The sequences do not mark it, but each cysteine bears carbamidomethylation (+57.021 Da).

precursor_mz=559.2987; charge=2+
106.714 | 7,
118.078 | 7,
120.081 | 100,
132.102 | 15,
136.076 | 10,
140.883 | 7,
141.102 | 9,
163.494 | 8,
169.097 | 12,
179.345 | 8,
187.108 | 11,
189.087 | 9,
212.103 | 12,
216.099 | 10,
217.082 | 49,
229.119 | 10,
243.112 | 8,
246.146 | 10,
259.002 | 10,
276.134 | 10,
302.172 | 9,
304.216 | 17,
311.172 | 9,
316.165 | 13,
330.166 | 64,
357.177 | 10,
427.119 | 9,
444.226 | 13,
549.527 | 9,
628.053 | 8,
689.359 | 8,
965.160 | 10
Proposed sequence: TDLVPAFQNL, 99%
PTMs: none
Calculated monoisotopic mass: 1116.5815 Da
Mass error: +1.2 ppm
Explained intensity: 68%
Bonds covered: 5 of 9
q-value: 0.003
Protein's organism: Homo sapiens
Neutral mass: 1116.583 Da
Cleavage: one end was not made by the enzyme
Order taken from the database: T1-D2, P5-Q8
What each peak is:
120.081 → Imm-F
330.166 → b3
217.082 → b2
132.102 → y1
316.165 → int PAF
444.226 → int PAFQ
169.097 → int PA
246.146 → y2
229.119 → y2-NH3
276.134 → int FQ
357.177 → y3-NH3
141.102 → int PA-CO
189.087 → a2
302.172 → a3
689.359 → y6

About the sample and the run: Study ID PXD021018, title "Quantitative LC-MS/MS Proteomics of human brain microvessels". The sample was prepared from Homo sapiens. Conditions of this sample: material: brain microvessels; extract: tryptic peptides (FASP). Proteolysis was carried out with trypsin. Instrument: Q Exactive HF; fragmentation: HCD.